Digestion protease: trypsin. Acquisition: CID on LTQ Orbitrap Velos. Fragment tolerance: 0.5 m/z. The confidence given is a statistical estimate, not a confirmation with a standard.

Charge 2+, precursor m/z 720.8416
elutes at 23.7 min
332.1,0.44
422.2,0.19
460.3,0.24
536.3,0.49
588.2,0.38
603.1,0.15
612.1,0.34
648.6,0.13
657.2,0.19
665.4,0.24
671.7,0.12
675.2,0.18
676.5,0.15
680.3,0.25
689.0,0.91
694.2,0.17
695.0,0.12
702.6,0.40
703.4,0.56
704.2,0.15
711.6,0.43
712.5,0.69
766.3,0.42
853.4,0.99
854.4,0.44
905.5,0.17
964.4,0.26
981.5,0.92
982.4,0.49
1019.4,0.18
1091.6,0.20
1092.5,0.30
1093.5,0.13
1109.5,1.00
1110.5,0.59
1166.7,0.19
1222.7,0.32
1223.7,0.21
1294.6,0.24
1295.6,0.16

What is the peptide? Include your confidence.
{"M[Oxidation]ALQQSTENFQK": "very strong"}

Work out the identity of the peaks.
| m/z | ion |
|---|---|
| 1109.5 | y9 |
| 853.4 | y7 |
| 981.5 | y8 |
| 1110.5 | y9 13C |
| 536.3 | y4 |
| 982.4 | y8 13C |
| 854.4 | y7 13C |
| 332.1 | b3 |
| 711.6 | precursor-H2O^2 |
| 766.3 | y6 |
| 588.2 | b5 |
| 612.1 | y10^2 |
| 1222.7 | y10 |
| 964.4 | y8-NH3 |
| 665.4 | y5 |
| 1294.6 | b11 |
| 460.3 | b4 |
| 1223.7 | y10 13C |
| 422.2 | y3 |
| 675.2 | b6 |
| 1019.4 | b9 |
| 905.5 | b8 |
| 1295.6 | b11 13C |